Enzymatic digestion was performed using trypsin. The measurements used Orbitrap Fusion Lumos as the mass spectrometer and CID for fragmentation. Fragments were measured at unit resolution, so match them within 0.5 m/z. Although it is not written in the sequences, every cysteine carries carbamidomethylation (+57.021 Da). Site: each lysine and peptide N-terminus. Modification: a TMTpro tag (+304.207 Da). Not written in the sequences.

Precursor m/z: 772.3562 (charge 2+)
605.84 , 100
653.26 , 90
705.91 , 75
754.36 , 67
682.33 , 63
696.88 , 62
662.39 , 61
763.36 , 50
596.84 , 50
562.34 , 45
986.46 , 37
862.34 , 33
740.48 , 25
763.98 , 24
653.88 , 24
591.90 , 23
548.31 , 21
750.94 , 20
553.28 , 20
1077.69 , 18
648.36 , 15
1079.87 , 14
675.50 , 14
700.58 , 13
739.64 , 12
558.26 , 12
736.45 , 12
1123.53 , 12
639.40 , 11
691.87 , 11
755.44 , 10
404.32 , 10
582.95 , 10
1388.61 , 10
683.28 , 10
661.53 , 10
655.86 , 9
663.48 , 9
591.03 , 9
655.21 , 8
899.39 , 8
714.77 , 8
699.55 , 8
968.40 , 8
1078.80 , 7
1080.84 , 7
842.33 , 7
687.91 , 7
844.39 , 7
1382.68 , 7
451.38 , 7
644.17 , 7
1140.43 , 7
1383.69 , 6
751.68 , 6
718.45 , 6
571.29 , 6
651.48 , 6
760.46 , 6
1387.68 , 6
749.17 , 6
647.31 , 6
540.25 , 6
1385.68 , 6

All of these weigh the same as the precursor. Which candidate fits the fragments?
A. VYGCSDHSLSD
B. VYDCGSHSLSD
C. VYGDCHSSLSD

B
Ion matches (b and y): 10 for A, 13 for B and 9 for C.

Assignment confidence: 0.99
Ions assigned: 404.32 b1, 540.25 y5-H2O, 558.26 y5, 562.34 b7++, 605.84 b8++, 662.39 b9++, 682.33 b3, 683.28 b3 isotope, 705.91 b10++, 763.36 precursor-H2O++, 842.33 b4, 844.39 y8-H2O, 862.34 y8, 899.39 b5, 968.40 b6-H2O, 986.46 b6, 1123.53 b7, 1140.43 y10, 1382.68 a10